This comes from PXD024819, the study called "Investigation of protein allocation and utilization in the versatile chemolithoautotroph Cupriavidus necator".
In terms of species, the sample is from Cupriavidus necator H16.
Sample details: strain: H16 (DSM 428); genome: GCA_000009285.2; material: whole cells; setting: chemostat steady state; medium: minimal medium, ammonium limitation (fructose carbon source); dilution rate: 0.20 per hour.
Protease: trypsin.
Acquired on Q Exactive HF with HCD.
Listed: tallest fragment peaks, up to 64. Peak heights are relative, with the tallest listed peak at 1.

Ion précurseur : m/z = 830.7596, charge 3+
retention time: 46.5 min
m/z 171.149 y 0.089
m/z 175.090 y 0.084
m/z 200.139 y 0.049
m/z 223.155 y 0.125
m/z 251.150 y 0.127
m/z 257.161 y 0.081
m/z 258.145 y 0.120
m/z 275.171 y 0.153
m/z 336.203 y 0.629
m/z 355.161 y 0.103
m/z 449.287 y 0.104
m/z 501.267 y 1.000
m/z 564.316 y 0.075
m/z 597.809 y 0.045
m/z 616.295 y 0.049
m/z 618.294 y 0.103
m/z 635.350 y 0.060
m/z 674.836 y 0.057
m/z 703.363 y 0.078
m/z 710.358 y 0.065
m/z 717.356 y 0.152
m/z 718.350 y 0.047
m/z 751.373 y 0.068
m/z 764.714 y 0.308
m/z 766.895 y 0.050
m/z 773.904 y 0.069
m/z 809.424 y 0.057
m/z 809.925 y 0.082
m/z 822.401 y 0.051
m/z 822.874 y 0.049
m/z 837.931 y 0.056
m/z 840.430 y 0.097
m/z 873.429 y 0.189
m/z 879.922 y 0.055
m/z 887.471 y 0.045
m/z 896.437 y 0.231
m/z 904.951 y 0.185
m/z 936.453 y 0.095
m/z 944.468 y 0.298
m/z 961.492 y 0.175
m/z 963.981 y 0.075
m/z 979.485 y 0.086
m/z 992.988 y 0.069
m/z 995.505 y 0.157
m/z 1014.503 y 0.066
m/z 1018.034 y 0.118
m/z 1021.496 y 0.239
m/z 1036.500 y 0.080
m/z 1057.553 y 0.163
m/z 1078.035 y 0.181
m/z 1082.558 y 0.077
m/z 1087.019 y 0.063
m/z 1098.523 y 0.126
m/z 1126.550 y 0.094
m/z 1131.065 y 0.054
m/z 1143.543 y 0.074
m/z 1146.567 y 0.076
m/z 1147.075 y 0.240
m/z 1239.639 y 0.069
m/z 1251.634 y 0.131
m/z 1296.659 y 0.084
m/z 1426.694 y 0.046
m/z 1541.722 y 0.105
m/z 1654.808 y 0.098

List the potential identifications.
  VVHIDASEQFLGHLAGVTDPEQK, probability 99%

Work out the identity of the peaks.
- 171.149: a2
- 223.155: int. HI-CO
- 251.150: int. HI
- 257.161: y2-H2O
- 258.145: y2-NH3
- 275.171: y2
- 336.203: b3
- 355.161: int. PEQ
- 449.287: b4
- 501.267: y4
- 564.316: b5
- 597.809: y11^2
- 616.295: y5
- 635.350: b6
- 764.714: y21^3
- 773.904: b14^2
- 809.424: b15^2
- 809.925: b15^2 13C
- 837.931: b16^2
- 873.429: y8
- 887.471: b17^2
- 944.468: y9
- 963.981: y18^2
- 979.485: b9
- 995.505: b19^2
- 1021.496: y19^2
- 1057.553: y10
- 1078.035: y20^2
- 1126.550: b10
- 1146.567: y21^2
- 1239.639: b11
- 1251.634: y12
- 1296.659: b12